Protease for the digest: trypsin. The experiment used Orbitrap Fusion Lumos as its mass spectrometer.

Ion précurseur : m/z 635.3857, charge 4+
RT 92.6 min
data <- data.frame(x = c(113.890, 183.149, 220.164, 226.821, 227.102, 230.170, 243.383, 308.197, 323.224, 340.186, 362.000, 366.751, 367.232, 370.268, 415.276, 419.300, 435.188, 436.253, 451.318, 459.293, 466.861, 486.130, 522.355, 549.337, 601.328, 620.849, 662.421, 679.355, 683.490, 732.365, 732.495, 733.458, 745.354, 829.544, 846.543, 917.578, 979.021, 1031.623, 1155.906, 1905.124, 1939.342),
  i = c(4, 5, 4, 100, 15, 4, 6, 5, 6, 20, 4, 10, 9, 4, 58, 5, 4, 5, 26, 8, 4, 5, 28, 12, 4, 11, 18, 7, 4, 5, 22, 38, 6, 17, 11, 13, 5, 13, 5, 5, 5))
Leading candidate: (tmtpro)-MILALANPEPEILPPLAK(tmtpro)
Confidence in the match: 0.99
Modifications: a TMTpro tag on the N-terminus and a TMTpro tag on K18; Chemical formula: C106[13C]14H202N22[15N]4O30S; Calculated mass: 2537.5152 Da; Precursor mass error: -0.6 ppm; Bonds covered: 11 of 17; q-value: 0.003; Measured neutral mass: 2537.514 Da
Marked peaks: 227.102 is internal PE, 308.197 is internal LPP, 340.186 is internal PEI, 366.751 is y4^2, 415.276 is y5^2, 436.253 is b1, 451.318 is y1, 522.355 is y2, 549.337 is b2, 662.421 is b3, 732.495 is y4, 733.458 is b4, 829.544 is y5, 846.543 is b5, 917.578 is b6, 1031.623 is b7